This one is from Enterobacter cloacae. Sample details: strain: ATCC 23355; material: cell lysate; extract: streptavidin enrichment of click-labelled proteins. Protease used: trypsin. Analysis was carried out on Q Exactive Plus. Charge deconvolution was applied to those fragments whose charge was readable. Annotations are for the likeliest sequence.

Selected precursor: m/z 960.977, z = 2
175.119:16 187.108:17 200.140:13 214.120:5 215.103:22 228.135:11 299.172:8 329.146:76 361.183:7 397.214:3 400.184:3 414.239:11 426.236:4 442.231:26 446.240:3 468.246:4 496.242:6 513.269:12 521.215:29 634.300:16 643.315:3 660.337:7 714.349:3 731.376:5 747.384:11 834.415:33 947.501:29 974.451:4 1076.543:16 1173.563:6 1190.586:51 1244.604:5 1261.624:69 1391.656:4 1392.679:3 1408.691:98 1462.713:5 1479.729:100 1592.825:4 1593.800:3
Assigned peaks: 175.119 -> y1, 187.108 -> a2, 200.140 -> int. NI-CO, 214.120 -> int. VN, 215.103 -> b2, 228.135 -> int. NI, 299.172 -> int. NIA, 329.146 -> b3, 361.183 -> y3, 414.239 -> a4, 442.231 -> b4, 446.240 -> int. NIAF, 496.242 -> b5-NH3, 513.269 -> b5, 521.215 -> y4, 634.300 -> y5, 643.315 -> b6-NH3, 660.337 -> b6, 714.349 -> b7-NH3, 731.376 -> b7, 747.384 -> y6, 834.415 -> y7, 947.501 -> y8, 974.451 -> b9, 1076.543 -> y9, 1173.563 -> y10-NH3, 1190.586 -> y10, 1244.604 -> y11-NH3, 1261.624 -> y11, 1391.656 -> y12-NH3, 1392.679 -> y12-NH3 iso1, 1408.691 -> y12, 1462.713 -> y13-NH3, 1479.729 -> y13, 1592.825 -> y14
Putative peptide: DVNIAFANELSLIC[+57.0215]ADR (confident, 99%)
PTMs: carbamidomethylation on C14
Calculated monoisotopic mass: 1919.9411 Da
Explained intensity: 98%
Bond coverage: 14 of 16
Protein: UDP-N-acetyl-D-mannosamine dehydrogenase (wecC, A0A7H8UAI8)
Position in protein: 220-236
Organism: Enterobacter cloacae
Residues whose order the peaks leave open: D1-V2, A15-D16